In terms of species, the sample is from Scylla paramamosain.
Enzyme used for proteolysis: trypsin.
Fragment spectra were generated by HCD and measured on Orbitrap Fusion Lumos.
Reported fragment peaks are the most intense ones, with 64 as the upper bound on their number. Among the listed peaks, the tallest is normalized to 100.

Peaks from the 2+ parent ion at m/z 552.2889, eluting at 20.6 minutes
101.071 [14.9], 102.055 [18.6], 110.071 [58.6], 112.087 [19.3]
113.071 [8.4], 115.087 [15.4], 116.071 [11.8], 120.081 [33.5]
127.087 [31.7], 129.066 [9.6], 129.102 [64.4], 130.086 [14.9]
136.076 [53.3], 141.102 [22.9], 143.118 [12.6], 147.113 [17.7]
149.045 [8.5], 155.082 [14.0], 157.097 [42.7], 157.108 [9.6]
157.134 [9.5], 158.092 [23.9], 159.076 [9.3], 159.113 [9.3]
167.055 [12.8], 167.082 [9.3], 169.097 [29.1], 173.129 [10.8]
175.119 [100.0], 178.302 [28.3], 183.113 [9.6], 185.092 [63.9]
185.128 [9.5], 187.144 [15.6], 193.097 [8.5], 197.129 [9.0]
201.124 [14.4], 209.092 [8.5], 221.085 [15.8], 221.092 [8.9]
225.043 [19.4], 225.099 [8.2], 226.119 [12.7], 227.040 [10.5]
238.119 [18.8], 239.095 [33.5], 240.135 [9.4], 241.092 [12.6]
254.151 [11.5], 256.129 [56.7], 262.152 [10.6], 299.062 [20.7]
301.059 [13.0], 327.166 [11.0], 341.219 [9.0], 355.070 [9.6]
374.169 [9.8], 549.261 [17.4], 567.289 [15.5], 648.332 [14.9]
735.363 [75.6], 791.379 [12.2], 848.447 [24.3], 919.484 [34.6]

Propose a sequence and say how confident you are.
SPAISVSASER (confidence 99%)

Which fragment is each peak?
102.055 immonium E, 112.087 immonium R-NH3, 157.097 a2, 157.108 y1-H2O, 158.092 y1-NH3, 167.082 b2-H2O, 175.119 y1, 185.092 b2, 238.119 b3-H2O, 256.129 b3, 374.169 y3-NH3, 549.261 y5, 648.332 y6, 735.363 y7, 848.447 y8, 919.484 y9

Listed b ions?
b2 and b3.

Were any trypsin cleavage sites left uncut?
None.